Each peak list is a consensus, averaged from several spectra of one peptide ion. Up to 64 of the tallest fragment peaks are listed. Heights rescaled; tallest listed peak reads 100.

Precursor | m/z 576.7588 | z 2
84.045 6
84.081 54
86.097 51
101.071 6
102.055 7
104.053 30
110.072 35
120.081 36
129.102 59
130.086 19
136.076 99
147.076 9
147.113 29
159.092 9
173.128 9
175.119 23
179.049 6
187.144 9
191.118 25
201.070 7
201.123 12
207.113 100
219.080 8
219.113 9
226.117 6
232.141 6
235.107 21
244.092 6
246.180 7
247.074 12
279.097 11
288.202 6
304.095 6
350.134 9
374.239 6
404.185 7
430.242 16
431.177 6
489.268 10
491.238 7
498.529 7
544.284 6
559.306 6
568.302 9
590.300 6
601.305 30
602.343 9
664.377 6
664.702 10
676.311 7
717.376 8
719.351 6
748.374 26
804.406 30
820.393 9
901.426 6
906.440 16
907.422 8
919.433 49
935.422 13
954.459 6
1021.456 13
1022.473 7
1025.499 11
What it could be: {"MDGTFGNPASR": "secure"}
PTMs: none | Calculated mass: 1151.5030 Da | Explained intensity: 21% | From protein: Cysteine desulfurase IscS (iscS, P0A6B7) | Residues the ladder does not order: P8-S10
Labelled peaks: [(175.119, "y1"), (430.242, "y4"), (544.284, "y5"), (601.305, "y6"), (748.374, "y7"), (906.440, "y9"), (1021.456, "y10"), (247.074, "b2"), (304.095, "b3"), (219.080, "a2"), (104.053, "M immonium"), (120.081, "F immonium"), (1022.473, "y10 M+1")]

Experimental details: This sample is of Escherichia coli origin. These are HCD spectra.